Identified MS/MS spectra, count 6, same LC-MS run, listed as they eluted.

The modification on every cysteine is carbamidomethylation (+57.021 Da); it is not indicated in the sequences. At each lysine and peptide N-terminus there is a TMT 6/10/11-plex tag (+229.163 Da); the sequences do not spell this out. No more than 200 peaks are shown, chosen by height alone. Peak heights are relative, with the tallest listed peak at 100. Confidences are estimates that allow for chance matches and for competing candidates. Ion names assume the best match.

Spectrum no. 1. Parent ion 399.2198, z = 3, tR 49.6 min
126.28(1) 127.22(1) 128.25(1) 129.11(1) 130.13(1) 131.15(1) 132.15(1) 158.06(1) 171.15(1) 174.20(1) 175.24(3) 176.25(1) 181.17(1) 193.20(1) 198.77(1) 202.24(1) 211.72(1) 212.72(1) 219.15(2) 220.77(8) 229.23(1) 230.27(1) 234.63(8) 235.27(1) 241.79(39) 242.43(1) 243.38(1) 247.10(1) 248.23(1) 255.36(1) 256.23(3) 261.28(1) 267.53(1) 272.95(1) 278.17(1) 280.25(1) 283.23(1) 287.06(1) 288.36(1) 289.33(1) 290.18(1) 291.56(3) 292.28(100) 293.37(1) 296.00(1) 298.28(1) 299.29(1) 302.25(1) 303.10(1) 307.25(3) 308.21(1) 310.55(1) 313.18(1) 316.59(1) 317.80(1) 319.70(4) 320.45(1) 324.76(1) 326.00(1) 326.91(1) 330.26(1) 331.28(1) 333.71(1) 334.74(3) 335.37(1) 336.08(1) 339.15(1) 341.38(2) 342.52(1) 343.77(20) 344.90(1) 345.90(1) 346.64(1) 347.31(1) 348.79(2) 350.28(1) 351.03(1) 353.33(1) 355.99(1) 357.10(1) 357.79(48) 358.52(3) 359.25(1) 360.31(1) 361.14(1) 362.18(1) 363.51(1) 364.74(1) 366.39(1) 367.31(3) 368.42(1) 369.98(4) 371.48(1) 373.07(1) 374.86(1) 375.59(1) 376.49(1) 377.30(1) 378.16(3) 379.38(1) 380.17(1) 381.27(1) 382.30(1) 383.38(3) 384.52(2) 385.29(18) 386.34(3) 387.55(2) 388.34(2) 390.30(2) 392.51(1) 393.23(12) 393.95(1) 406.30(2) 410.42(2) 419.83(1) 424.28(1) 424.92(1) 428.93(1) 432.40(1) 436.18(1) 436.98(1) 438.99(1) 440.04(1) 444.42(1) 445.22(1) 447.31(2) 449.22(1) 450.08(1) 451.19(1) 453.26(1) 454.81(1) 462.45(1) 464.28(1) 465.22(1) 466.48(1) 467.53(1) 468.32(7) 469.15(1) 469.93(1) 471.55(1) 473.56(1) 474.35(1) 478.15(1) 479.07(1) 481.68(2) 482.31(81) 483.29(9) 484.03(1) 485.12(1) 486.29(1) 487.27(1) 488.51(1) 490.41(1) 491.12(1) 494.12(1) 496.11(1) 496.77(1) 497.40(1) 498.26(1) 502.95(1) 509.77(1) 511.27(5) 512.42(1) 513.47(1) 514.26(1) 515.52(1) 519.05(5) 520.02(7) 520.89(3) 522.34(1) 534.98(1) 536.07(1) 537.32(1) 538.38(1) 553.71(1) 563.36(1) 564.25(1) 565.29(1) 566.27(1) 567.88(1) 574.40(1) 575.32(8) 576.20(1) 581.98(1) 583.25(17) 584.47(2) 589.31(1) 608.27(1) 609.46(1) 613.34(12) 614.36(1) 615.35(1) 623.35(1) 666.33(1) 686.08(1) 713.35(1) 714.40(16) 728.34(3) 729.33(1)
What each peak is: 175.24 y1 +R; 385.29 y3 +PL; 482.31 y4 +P; 241.79 y4^2; 613.34 y5 +M; 307.25 y5^2; 728.34 y6 +D; 468.32 b2 +TH; 234.63 b2^2; 583.25 b3 +D; 292.28 b3^2; 714.40 b4 +M; 357.79 b4^2; 511.27 b7^2 +PPL; 367.31 y3-H2O; 393.23 precursor-H2O^3; 368.42 y3-H2O M+1; 386.34 y3 M+1; 469.15 b2 M+1; 483.29 y4 M+1; 614.36 y5 M+1; 729.33 y6 M+1
Top candidate: THDMPPLR (99%)
Bonds covered: 5 of 7
Measured neutral mass: 1194.638 Da
Peptide ends: one end was not made by the enzyme

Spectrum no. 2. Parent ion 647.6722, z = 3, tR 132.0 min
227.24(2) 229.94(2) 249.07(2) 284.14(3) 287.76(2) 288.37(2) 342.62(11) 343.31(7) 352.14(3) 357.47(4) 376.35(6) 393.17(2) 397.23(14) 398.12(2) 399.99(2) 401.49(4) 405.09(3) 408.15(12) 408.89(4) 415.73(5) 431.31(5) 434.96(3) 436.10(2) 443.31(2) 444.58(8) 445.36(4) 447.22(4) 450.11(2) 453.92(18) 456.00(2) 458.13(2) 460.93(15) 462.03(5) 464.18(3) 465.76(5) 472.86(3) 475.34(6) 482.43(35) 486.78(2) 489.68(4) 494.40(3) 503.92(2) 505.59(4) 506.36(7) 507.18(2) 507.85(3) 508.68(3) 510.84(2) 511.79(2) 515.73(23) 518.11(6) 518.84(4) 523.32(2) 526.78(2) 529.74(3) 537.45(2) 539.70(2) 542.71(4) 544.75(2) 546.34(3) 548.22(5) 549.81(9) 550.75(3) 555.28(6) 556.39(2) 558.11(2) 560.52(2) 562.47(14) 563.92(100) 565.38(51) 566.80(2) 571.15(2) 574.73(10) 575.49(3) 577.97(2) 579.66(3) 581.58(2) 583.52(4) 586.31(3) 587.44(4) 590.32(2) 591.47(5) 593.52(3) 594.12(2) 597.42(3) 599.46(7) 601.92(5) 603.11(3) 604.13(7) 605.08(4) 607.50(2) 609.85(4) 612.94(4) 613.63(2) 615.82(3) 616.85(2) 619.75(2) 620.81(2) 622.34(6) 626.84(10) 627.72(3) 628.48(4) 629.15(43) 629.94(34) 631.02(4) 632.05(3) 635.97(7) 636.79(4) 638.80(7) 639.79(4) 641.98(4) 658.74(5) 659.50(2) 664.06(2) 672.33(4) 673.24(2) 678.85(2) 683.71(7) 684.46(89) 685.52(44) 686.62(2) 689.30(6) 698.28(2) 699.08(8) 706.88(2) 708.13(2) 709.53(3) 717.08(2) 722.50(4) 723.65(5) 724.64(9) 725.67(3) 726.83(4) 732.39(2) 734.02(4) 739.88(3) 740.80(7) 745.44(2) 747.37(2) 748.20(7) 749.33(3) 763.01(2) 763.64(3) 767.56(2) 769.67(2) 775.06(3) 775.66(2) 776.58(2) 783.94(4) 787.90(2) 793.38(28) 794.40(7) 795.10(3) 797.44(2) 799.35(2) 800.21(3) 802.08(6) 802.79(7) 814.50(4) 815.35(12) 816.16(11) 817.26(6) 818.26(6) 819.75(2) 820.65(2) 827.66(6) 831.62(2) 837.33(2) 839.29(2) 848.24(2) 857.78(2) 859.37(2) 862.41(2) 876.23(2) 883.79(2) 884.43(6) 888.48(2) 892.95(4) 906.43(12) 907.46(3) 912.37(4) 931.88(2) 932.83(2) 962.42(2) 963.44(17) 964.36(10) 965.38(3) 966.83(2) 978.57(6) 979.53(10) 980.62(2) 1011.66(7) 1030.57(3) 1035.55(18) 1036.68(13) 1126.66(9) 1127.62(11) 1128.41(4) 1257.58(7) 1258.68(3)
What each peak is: 684.46 y6; 342.62 y6^2; 815.35 y7 +M; 408.15 y7^2; 978.57 y8 +Y; 1035.55 y9 +G; 574.73 y10^2 +I; 464.18 b2 +AY; 793.38 b5 +EEA; 397.23 b5^2; 906.43 b6 +I; 453.92 b6^2; 963.44 b7 +G; 482.43 b7^2; 1126.66 b8 +Y; 563.92 b8^2; 1257.58 b9 +M; 629.15 b9^2; 565.38 a3; 685.52 y6 M+1; 794.40 b5 M+1; 907.46 b6 M+1; 964.36 b7 M+1; 1036.68 y9 M+1; 1258.68 b9 M+1
Top candidate: AYEEAIGYMPADLIR (99%)
Bonds covered: 6 of 14
Measured neutral mass: 1939.995 Da
Peptide ends: one end was not made by the enzyme

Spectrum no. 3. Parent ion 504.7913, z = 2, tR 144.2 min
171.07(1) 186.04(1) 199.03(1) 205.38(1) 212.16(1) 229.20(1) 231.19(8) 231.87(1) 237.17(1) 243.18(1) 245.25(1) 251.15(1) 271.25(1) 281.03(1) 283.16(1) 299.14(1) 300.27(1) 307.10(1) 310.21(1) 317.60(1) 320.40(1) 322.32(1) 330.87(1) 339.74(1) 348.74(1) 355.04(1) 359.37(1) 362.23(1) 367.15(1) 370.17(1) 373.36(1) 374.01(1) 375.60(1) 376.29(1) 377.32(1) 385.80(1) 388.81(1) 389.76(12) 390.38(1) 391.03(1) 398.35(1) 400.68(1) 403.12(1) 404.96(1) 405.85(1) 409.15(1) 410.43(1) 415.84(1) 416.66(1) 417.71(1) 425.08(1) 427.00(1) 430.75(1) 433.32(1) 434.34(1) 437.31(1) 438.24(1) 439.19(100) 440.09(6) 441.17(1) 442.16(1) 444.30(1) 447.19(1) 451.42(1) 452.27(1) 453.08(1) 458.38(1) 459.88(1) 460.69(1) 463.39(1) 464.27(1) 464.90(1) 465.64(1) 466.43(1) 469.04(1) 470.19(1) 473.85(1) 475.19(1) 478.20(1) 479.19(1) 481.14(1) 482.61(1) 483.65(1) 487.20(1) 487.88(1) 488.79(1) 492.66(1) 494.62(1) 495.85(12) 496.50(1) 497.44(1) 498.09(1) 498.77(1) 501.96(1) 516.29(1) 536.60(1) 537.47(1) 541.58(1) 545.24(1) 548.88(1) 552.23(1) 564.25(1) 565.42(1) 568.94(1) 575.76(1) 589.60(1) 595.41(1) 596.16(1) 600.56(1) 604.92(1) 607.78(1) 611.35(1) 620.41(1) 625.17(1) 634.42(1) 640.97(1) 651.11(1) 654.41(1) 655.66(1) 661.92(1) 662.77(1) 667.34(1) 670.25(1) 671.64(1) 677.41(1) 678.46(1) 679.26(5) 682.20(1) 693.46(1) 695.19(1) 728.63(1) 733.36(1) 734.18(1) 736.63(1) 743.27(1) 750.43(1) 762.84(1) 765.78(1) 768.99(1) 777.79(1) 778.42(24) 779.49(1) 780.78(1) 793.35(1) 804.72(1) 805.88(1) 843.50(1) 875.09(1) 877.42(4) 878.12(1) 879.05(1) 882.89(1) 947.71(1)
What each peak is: 231.19 y2 +VL; 679.26 b4; 778.42 b5 +V; 877.42 b6 +V; 495.85 precursor-H2O^2; 779.49 b5 M+1
Top candidate: FGMNVVL (99%)
Bonds covered: 3 of 6
Measured neutral mass: 1007.568 Da
Peptide ends: one end was not made by the enzyme

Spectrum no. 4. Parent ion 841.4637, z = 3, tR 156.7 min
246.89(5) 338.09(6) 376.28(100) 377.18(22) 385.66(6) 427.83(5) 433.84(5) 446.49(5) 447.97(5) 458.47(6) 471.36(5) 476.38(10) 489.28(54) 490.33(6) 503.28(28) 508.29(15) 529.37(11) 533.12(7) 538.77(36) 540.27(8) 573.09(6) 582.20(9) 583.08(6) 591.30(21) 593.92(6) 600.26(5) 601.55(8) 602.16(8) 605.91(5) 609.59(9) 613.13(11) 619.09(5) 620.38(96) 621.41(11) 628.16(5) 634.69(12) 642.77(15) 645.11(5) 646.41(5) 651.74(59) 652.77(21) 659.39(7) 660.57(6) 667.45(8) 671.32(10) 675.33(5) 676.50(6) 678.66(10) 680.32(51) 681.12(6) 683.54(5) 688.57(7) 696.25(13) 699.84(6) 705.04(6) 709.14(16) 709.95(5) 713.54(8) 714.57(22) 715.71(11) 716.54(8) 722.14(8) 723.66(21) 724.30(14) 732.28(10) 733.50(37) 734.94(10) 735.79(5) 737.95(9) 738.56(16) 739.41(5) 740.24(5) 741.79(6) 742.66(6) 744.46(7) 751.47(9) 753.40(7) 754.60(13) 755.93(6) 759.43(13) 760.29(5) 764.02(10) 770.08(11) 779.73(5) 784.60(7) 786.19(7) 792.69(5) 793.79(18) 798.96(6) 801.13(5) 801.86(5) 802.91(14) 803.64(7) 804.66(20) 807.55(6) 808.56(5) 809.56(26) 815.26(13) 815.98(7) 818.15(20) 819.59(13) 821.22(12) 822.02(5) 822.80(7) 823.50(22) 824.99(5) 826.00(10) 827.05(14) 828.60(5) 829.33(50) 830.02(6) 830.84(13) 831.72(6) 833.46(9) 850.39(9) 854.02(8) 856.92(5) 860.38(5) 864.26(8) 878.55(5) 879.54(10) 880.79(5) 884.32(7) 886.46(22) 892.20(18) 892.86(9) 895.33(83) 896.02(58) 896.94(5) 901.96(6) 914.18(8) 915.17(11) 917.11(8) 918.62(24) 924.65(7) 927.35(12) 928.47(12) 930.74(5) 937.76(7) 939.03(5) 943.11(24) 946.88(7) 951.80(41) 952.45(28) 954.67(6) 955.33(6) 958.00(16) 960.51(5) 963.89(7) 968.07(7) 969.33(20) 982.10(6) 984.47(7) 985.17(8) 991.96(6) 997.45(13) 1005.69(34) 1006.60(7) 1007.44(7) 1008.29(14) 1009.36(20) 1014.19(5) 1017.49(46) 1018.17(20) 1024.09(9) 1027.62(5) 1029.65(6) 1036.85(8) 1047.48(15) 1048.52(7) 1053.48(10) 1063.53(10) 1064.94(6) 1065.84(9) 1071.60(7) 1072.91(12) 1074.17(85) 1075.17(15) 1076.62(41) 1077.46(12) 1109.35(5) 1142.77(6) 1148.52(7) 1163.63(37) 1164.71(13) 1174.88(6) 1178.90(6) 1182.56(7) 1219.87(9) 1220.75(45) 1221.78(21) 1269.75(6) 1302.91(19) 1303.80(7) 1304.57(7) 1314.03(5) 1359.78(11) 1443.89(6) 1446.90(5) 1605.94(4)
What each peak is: 376.28 y1 +K; 489.28 y2 +I; 620.38 y3 +M; 733.50 y4 +I; 804.66 y5 +A; 918.62 y6 +N; 1047.48 y7 +E; 651.74 y10^2 +PGT; 1359.78 y11 +G; 680.32 y11^2; 759.43 y13^2 +AS; 815.98 y14^2 +L; 1024.09 y18^2; 476.38 b2 +FV; 591.30 b3 +N(+0.98); 1005.69 b7; 1076.62 b8 +A; 538.77 b8^2; 1163.63 b9 +S; 1220.75 b10 +G; 738.56 b13^2 +PGT; 802.91 b14^2 +E; 895.33 b16^2 +NA; 951.80 b17^2 +I; 1017.49 b18^2 +M; 471.36 y2-H2O; 1029.65 y7-H2O; 886.46 b16-H2O^2; 943.11 b17-H2O^2; 490.33 y2 M+1; 621.41 y3 M+1; 1006.60 b7 M+1; 1048.52 y7 M+1; 1077.46 b8 M+1; 1164.71 b9 M+1; 1221.78 b10 M+1
Top candidate: FVN(+0.98)PFGLASGPGTENAIMIK (98%)
Bonds covered: 14 of 19
Measured neutral mass: 2521.369 Da

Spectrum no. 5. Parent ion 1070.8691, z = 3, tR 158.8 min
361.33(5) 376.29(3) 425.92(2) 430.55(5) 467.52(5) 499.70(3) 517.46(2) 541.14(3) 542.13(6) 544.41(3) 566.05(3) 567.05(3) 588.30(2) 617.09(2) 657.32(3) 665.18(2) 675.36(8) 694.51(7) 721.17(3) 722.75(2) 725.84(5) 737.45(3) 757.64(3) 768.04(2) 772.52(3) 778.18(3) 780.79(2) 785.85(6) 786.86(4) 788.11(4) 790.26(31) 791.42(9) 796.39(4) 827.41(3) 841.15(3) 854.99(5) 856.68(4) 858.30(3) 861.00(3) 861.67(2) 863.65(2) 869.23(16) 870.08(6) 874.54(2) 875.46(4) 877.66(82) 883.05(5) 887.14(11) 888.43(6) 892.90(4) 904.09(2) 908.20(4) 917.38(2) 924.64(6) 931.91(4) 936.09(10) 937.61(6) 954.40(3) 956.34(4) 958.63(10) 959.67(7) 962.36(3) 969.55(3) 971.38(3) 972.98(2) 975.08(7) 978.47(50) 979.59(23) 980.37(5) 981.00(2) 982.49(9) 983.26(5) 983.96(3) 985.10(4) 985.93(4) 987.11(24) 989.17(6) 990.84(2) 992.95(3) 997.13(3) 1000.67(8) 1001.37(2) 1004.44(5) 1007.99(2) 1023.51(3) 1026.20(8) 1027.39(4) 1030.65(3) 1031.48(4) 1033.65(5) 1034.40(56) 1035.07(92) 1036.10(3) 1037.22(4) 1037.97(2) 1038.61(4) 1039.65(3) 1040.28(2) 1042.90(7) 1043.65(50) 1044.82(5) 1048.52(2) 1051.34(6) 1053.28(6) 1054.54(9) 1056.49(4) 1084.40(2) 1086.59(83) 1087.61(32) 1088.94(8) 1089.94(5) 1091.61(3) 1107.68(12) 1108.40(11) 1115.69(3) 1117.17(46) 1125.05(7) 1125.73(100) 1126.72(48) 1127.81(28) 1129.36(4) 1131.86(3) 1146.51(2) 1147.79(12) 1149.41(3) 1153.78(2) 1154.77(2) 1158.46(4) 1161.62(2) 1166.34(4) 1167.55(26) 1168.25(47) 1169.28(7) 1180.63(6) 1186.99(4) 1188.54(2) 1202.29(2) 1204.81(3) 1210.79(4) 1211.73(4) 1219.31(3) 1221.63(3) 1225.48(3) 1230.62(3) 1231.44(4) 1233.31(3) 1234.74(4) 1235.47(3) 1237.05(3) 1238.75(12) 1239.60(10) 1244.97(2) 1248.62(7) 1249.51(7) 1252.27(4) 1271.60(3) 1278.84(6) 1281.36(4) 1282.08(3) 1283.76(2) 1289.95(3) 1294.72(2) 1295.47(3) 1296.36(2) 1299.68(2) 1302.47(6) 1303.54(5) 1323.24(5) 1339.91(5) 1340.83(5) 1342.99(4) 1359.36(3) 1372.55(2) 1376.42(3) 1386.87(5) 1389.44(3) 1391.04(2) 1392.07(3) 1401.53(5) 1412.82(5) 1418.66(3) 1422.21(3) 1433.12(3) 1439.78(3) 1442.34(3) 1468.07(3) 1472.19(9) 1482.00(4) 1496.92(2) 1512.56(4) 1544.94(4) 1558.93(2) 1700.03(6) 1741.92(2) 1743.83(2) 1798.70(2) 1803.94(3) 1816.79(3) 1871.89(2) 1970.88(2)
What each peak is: 877.66 y8; 978.47 y9 +T; 1125.73 y10 +F; 1238.75 y11 +I; 517.46 b3 +SLS; 588.30 b4 +A; 675.36 b5 +S; 790.26 b6 +D; 958.63 b8 +PA; 1086.59 b9 +Q; 1871.89 b16; 987.11 b17^2 +T; 1043.65 b18^2 +I; 1117.17 b19^2 +F; 1167.55 b20^2 +T; 1472.19 b26^2; 1107.68 y10-H2O; 1034.40 b18-H2O^2; 791.42 b6 M+1; 959.67 b8 M+1; 979.59 y9 M+1; 1087.61 b9 M+1; 1126.72 y10 M+1; 1239.60 y11 M+1
Top candidate: SLSASDPAQPDDVDDETIFTPDVVVVLH (90%)
Bonds covered: 12 of 27
Measured neutral mass: 3209.585 Da
Peptide ends: one end was not made by the enzyme

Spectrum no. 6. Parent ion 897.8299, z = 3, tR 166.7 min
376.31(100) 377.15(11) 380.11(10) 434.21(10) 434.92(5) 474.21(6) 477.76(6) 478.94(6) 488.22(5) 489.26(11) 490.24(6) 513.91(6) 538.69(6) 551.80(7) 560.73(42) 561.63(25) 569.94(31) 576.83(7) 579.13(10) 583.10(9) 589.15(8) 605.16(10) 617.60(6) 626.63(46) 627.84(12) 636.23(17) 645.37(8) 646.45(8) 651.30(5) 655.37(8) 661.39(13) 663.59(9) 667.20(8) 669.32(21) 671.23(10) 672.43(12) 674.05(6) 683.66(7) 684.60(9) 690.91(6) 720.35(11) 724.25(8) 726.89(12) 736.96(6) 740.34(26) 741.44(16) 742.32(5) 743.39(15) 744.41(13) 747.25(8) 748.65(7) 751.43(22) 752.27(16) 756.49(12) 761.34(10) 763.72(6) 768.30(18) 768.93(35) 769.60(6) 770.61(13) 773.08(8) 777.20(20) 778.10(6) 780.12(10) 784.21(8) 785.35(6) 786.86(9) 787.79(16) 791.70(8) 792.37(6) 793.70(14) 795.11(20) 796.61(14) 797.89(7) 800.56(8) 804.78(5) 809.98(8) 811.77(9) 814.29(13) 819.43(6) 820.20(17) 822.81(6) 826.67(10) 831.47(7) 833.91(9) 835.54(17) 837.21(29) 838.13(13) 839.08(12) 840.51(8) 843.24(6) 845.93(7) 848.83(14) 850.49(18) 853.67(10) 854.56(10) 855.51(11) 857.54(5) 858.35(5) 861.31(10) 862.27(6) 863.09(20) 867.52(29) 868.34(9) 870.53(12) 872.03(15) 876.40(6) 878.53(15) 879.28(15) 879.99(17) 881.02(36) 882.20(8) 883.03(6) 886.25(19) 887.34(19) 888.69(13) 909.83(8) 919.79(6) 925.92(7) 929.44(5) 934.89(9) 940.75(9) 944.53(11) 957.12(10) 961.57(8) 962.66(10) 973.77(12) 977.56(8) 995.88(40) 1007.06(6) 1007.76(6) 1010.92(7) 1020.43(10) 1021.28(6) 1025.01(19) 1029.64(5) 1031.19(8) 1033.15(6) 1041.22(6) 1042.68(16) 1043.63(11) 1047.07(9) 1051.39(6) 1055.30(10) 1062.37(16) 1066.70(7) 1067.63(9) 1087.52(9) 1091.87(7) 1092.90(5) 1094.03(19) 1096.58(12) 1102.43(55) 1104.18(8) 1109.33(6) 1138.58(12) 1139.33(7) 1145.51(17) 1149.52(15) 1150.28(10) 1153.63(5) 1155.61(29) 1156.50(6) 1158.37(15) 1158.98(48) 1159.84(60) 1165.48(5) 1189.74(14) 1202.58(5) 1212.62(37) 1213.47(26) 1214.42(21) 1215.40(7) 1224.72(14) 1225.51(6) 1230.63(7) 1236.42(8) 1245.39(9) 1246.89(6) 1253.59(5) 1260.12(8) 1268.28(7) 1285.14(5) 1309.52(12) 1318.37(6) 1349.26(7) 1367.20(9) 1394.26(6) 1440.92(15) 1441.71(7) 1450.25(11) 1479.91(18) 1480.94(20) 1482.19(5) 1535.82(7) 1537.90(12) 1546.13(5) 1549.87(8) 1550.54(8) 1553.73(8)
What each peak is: 376.31 y1 +K; 489.26 y2 +I; 751.43 y4 +DF; 995.88 y6 +N(+0.98)E; 1155.61 y7 +C; 1212.62 y8 +G; 1553.73 y11 +LDL; 833.91 y12^2 +L; 669.32 b4; 867.52 b6 +VV; 569.94 b9^2 +GTL; 626.63 b10^2 +L; 1479.91 b12 +DL; 768.93 b13^2 +G; 1102.43 b18^2; 1158.98 b19^2 +I; 977.56 y6-H2O; 1138.58 y7-NH3 or b9; 377.15 y1 M+1; 868.34 b6 M+1; 1156.50 y7 M+1; 1213.47 y8 M+1; 1480.94 b12 M+1
Top candidate: QTPIVVGTLLDLGCN(+0.98)EDFIK (90%)
Bonds covered: 11 of 19
Measured neutral mass: 2690.468 Da

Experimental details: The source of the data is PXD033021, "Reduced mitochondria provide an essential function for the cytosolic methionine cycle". This sample is of Paratrimastix pyriformis origin. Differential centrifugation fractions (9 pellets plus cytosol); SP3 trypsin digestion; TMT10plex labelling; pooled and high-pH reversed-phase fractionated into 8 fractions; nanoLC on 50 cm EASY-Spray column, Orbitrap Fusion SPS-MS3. Experimental condition: material: cells; tmt channels: differential centrifugation subcellular fractions (LOPIT). Peptides were produced with trypsin as the protease. Acquired on Orbitrap Fusion with CID. Fragment m/z values are accurate only to about 0.5.